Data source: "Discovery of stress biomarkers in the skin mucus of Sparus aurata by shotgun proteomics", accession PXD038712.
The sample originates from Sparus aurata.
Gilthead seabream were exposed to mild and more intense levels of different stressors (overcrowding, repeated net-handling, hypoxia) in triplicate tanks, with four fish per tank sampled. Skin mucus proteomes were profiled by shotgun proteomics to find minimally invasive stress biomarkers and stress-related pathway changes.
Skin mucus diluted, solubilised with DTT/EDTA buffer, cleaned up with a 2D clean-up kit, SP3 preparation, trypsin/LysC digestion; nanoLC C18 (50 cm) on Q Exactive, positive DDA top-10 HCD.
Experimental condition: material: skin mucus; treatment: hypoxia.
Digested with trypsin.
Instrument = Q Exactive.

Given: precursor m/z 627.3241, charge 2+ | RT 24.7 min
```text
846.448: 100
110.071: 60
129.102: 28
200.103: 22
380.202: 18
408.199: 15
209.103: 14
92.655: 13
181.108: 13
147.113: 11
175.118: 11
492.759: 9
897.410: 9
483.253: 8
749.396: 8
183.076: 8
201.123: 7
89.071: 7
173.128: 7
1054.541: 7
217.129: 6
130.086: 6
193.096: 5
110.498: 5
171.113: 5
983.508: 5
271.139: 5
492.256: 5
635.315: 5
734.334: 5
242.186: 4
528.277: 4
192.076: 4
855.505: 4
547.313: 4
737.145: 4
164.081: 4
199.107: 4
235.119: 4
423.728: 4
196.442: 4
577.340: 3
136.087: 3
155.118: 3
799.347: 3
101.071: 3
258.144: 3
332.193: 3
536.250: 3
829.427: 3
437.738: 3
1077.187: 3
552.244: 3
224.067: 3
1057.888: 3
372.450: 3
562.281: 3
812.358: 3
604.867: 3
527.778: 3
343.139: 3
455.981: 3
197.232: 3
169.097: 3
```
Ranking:
* AQAHPAMTLASR: 99%
Modifications: none | Molecular formula: C52H88N18O16S | Precursor mass error: -0.8 ppm | Share of listed intensity explained: 59% | Cleavages seen: 6 of 11 | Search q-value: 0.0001 | Protein's organism: Sparus aurata | Observed mass: 1252.634 Da | Order taken from the database: A1-Q2, A6-M7, T8-S11
Peak annotations:
* 175.118 = y1
* 547.313 = y5
* 749.396 = y7
* 846.448 = y8
* 423.728 = y8²⁺
* 983.508 = y9
* 492.256 = y9²⁺
* 1054.541 = y10
* 527.778 = y10²⁺
* 200.103 = b2
* 271.139 = b3
* 408.199 = b4
* 829.427 = y8-NH3
* 483.253 = y9-H2O²⁺
* 183.076 = b2-NH3
* 380.202 = a4
* 169.097 = PA internal
* 181.108 = AH-CO internal
* 209.103 = AH internal
* 235.119 = HP internal
* 101.071 = immonium Q
* 110.071 = immonium H